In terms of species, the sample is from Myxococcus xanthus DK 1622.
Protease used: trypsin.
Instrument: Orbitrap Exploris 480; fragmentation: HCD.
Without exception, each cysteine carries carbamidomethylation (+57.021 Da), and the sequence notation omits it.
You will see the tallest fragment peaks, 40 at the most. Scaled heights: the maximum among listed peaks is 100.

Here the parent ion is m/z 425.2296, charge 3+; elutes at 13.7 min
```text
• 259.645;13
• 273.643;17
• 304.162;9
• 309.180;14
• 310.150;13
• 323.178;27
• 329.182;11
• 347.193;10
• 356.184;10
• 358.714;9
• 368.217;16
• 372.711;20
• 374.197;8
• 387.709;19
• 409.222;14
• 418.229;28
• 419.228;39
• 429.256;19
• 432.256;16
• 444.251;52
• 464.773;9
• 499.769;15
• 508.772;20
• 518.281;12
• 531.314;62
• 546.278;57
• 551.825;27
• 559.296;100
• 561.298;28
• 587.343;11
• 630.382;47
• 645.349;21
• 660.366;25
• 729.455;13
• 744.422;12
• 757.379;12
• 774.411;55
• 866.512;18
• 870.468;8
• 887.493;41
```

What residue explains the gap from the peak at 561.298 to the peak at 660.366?
The two peaks differ by 99.068; this matches valine (V), residue mass 99.068.

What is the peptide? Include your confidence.
GVTEINVEKER
Confidence: 0.99

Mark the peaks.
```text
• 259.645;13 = ?
• 273.643;17 = ?
• 304.162;9 = y(2)
• 309.180;14 = ?
• 310.150;13 = ?
• 323.178;27 = ?
• 329.182;11 = ?
• 347.193;10 = ?
• 356.184;10 = ?
• 358.714;9 = ?
• 368.217;16 = ?
• 372.711;20 = ?
• 374.197;8 = ?
• 387.709;19 = y(6)²⁺
• 409.222;14 = ?
• 418.229;28 = ?
• 419.228;39 = precursor-H2O³⁺
• 429.256;19 = ?
• 432.256;16 = y(3)
• 444.251;52 = y(7)²⁺
• 464.773;9 = ?
• 499.769;15 = y(8)-H2O²⁺
• 508.772;20 = y(8)²⁺
• 518.281;12 = ?
• 531.314;62 = ?
• 546.278;57 = ?
• 551.825;27 = ?
• 559.296;100 = y(9)²⁺
• 561.298;28 = y(4)
• 587.343;11 = ?
• 630.382;47 = ?
• 645.349;21 = ?
• 660.366;25 = y(5)
• 729.455;13 = ?
• 744.422;12 = ?
• 757.379;12 = y(6)-NH3
• 774.411;55 = y(6)
• 866.512;18 = ?
• 870.468;8 = y(7)-NH3
• 887.493;41 = y(7)
```
Likely co-fragmented peptide: TAHVHVVLAEAK, 3+, precursor 425.58. Ions: b(3) (310.150) | y(3) (347.193) | b(4) (409.222) | y(4) (418.229) | y(5) (531.314) | b(5) (546.278) | y(6) (630.382) | b(6) (645.349) | y(7) (729.455) | y(8) (866.512)